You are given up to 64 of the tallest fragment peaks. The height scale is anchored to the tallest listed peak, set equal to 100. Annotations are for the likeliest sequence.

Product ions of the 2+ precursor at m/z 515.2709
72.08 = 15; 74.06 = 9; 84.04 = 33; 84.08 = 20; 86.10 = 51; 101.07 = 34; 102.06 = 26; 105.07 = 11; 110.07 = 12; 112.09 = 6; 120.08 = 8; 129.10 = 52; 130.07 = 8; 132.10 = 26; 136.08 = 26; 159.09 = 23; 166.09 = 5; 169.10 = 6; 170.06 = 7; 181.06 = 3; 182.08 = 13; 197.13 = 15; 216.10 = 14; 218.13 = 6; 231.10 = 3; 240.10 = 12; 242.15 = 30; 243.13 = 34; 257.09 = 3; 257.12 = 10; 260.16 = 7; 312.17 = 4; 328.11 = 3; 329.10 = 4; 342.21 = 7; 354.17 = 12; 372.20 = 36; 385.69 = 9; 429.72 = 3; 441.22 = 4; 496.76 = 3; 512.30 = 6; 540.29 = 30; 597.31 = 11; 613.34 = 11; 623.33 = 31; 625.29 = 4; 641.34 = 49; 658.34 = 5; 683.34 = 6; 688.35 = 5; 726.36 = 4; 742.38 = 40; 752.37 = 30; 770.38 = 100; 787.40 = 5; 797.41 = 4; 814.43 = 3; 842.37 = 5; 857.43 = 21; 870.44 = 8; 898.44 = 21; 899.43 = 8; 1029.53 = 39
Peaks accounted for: 132.10: y1; 260.16: y2; 658.34: y6; 814.43: y7; 216.10: b2; 372.20: b3; 540.29: b5; 641.34: b6; 770.38: b7; 385.69: b7(2+); 898.44: b8; 242.15: y2-18; 243.13: y2-17; 797.41: y7-17; 623.33: b6-18; 312.17: b6-18(2+); 752.37: b7-18; 512.30: a5; 613.34: a6; 742.38: a7; 870.44: a8; 1029.53: parent; 169.10: internal-PA; 231.10: internal-TE; 74.06: imm(T); 84.04: imm(E-18); 86.10: imm(L/I); 101.07: imm(Q); 102.06: imm(E); 112.09: imm(R-17)
What it could be:
1. SQRPATEQL	0.99
Modifications: none
Molecular formula: C42H72N14O16
Calculated mass: 1028.5251 Da
Precursor mass error: +2.1 ppm
Matched intensity: 67%
Cleavages seen: 6 of 8
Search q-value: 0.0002
Protein: TRAF2 and NCK-interacting protein kinase (TNIK, Q9UKE5)
Organism: Homo sapiens
Measured neutral mass: 1028.527 Da
Order not fixed by the main ion series: S1-Q2, P4-A5

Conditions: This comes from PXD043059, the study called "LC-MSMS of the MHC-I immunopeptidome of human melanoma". organism=Homo sapiens. Experimental condition: extract: MHC class I immunoprecipitated peptides. There was no protease digestion in this experiment. Spectra from orbitrap.